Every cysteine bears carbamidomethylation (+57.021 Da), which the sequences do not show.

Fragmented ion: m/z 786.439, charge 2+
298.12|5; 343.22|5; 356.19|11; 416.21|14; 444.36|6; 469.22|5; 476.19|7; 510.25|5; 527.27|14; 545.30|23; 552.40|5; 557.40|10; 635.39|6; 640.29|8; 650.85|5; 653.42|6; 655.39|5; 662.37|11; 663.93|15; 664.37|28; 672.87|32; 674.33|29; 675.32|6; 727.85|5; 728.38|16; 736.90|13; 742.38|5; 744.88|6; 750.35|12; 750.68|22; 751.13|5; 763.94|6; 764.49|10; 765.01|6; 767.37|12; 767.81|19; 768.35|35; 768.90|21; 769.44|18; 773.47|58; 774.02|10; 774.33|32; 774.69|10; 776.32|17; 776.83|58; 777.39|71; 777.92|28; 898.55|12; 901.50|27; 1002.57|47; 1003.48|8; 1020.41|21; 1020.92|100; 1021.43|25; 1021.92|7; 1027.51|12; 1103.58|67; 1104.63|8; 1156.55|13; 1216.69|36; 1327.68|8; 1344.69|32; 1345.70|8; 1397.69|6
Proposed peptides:
1) VQQLTTKVEELQR | 0.99
Theoretical neutral mass: 1570.8679 Da | Cleavages seen: 12 of 12 | Precursor neutral mass: 1570.863 Da
Assigned peaks:
416.21 y3
545.30 y4
674.33 y5
773.47 y6
901.50 y7
1002.57 y8
1103.58 y9
1216.69 y10
1344.69 y11
672.87 y11^2
736.90 y12^2
356.19 b3
469.22 b4
898.55 b8
1027.51 b9
1156.55 b10
635.39 b11^2
1397.69 b12
527.27 y4-H2O
1327.68 y11-NH3
663.93 y11-H2O^2
727.85 y12-H2O^2
653.42 b6-H2O
777.39 p-H2O^2
675.32 y5 M+1
1003.48 y8 M+1
1104.63 y9 M+1
1345.70 y11 M+1

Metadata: The proteins underwent trypsin digestion. Low-resolution MS/MS; allow 0.5 m/z on fragment masses.